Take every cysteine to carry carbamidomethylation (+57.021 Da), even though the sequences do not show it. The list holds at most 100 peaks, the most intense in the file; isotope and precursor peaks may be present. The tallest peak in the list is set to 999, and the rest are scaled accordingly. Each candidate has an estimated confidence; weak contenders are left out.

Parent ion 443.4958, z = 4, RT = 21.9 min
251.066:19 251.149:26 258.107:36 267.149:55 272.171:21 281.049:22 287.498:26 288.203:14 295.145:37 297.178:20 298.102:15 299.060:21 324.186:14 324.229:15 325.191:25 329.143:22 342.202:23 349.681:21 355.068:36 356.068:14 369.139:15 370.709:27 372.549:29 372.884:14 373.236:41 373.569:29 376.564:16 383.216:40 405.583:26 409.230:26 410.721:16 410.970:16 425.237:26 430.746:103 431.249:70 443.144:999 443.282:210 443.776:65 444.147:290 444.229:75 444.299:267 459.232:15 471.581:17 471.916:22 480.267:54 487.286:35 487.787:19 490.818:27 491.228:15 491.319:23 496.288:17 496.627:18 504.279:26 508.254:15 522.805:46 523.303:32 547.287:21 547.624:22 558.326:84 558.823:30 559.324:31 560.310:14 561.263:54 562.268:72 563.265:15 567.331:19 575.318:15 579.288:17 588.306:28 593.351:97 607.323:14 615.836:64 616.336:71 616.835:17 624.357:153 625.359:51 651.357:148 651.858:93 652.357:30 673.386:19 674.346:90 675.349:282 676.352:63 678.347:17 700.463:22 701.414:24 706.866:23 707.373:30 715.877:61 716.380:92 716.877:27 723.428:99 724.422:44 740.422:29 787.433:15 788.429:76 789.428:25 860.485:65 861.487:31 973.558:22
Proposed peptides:
  LQVEADAALHVGALHAR - near certain, 99%
Modifications: none
Error: +0.2 ppm
Intensity explained: 32%
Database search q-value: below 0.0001
Stretches of unproven order: L1-V3, H15-R17
What each peak is:
258.107  int. ADA
287.498  y8+++
324.186  b3-NH3
325.191  y9+++
329.143  int. ADAA
372.549  y11+++
372.884  y11+++ M+1
383.216  y3
430.746  y8++
431.249  y8++ M+1
487.286  y9++
487.787  y9++ M+1
496.288  y4
522.805  y10++
523.303  y10++ M+1
558.326  y11++
558.823  y11++ M+1
559.324  y11++ M+2
567.331  y5
607.323  y6-NH3
615.836  y12++
616.336  y12++ M+1
616.835  y12++ M+2
624.357  y6
625.359  y6 M+1
651.357  y13++
651.858  y13++ M+1
652.357  y13++ M+2
706.866  y14-H2O++
707.373  y14-NH3++
715.877  y14++
716.380  y14++ M+1
716.877  y14++ M+2
723.428  y7
860.485  y8
861.487  y8 M+1
973.558  y9

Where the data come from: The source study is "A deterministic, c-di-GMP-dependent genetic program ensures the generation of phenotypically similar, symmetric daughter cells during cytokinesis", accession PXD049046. Species sampled: Myxococcus xanthus. Sample details: material: cells; treatment: biotin 100 µM and cephalexin 35 µg/ml; time: 4 h; medium: 1% CTT liquid medium; extract: streptavidin enrichment of biotinylated proteins, on-bead tryptic digest. The protein sample was treated with trypsin for digestion. Instrument: Orbitrap Exploris 480; fragmentation: HCD.